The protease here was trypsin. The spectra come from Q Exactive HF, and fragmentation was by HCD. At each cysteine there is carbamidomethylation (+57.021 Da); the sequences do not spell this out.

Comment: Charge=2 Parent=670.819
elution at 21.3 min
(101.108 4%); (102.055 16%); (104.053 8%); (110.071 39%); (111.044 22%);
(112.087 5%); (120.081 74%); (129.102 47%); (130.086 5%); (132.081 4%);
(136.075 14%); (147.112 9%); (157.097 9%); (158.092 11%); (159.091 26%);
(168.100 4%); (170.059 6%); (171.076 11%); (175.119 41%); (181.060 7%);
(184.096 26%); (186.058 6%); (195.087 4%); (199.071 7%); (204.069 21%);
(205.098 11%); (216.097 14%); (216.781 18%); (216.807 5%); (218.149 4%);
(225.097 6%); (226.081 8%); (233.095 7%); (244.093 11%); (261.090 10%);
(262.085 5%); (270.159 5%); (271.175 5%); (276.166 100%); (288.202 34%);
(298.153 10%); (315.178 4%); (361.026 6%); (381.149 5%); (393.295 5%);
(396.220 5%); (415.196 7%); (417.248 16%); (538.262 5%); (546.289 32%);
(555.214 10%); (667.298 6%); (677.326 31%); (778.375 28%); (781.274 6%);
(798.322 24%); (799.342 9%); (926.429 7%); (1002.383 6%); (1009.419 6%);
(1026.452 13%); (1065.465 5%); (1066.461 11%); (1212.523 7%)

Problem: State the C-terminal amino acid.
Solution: R, that is, arginine.

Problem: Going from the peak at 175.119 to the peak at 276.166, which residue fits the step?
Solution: The match is threonine (T): gap 101.047, residue mass 101.048.

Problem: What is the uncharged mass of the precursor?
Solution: 1339.623 Da. Working: subtract the proton mass 1.00728 from the m/z, then multiply by 2.

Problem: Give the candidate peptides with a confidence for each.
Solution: KWK(+100.02)MEFDTR, almost certain

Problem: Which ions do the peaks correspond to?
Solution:
175.12  y1
276.17  y2
538.26  y4
667.30  y5
1026.45  y7
1212.52  y8
315.18  b2
1065.47  b7
158.09  y1-NH3
1009.42  y7-NH3
298.15  b2-NH3
101.11  a1
102.06  imm E
104.05  imm M
112.09  imm R-NH3
120.08  imm F
159.09  imm W

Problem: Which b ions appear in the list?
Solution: b2 and b7.

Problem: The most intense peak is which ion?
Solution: Assignment for m/z 276.166: y2, i.e. the last 2 residues (TR), charge 1+.